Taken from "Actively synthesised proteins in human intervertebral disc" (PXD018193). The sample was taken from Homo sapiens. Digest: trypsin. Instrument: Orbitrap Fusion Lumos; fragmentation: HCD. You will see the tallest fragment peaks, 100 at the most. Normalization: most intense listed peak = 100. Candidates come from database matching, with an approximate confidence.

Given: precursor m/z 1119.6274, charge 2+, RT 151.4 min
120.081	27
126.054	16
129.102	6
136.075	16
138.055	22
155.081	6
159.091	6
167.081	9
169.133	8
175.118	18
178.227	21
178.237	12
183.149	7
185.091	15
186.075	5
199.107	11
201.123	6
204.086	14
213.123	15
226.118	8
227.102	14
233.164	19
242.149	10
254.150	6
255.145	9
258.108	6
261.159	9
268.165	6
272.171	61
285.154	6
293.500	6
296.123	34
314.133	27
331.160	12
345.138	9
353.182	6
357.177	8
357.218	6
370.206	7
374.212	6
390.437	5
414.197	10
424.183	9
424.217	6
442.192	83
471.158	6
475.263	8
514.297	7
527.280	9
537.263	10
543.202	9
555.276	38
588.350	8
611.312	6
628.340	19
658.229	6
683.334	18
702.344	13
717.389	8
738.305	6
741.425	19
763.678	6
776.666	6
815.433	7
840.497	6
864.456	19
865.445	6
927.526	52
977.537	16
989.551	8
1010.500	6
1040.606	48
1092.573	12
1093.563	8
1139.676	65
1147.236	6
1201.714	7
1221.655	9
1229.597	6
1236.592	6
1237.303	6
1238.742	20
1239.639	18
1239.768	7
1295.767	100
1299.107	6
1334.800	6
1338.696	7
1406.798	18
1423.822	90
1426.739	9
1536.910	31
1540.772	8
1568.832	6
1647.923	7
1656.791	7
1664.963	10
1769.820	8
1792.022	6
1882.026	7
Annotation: y1+ +R at 175.118, y2+ +P at 272.171, y4+ +LE at 514.297, y5+ +N at 628.340, y6+ +I at 741.425, y7+ +V at 840.497, y8+ +S at 927.526, y9+ +I at 1040.606, y10+ +V at 1139.676, y11+ +V at 1238.742, y12+ +G at 1295.767, y13+ +Q at 1423.822, y14+ +I at 1536.910, y15+ +Q at 1664.963, y18++ +PSE at 989.551, b2+ +FL at 261.159, b6+ at 702.344, b7+ +I at 815.433, y2-NH3+ at 255.145, y5-NH3+ at 611.312, y13-NH3+ at 1406.798, a2+ at 233.164, internal-PS-H2O at 167.081, internal-PS at 185.091, internal-EP-CO at 199.107, internal-IS at 201.123, internal-EP at 227.102, internal-QI at 242.149, internal-EQ at 258.108, internal-QGV at 285.154, internal-PSE-H2O at 296.123, internal-PSE at 314.133, internal-SEQ at 345.138, internal-NLE at 357.177, internal-QIQ at 370.206, internal-PSEQ at 442.192, internal-PSEQI at 555.276, internal-PSEQIQ at 683.334, immonium F at 120.081
Ranking:
1. FLPSEQIQGVVISVINLEPR - 99%
Mods: none | Molecular formula: C102H168N26O30 | Share of listed intensity explained: 65% | Bond coverage: 15 of 19 | From protein: Cartilage intermediate layer protein 1 (CILP, O75339) | Location: 764-783 | Residues the ladder does not order: F1-L2, P3-E5, L17-E18